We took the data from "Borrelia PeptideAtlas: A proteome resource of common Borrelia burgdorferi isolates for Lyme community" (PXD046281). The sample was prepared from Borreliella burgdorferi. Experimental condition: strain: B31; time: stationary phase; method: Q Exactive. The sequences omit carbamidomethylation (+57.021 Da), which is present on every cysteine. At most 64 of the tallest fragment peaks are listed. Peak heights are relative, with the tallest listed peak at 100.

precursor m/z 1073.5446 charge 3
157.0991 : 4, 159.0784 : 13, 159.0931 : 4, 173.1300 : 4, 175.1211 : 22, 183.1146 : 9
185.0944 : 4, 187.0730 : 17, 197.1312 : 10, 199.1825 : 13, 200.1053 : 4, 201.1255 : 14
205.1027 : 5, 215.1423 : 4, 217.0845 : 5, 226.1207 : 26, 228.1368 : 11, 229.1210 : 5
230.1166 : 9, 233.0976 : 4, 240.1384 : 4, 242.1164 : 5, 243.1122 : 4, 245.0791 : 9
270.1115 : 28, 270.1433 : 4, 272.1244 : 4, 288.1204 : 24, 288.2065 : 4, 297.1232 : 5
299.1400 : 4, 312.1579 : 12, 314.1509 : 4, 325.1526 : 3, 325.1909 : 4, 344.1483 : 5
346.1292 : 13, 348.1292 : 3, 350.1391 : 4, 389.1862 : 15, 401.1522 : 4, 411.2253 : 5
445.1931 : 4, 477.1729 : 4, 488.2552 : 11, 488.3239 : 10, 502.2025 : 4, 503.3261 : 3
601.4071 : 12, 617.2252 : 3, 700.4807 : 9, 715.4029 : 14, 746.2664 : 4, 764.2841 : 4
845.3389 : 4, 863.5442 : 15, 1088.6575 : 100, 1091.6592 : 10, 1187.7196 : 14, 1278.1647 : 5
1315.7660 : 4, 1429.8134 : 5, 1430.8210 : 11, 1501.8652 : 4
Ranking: none found
Neutral mass: 3217.612 Da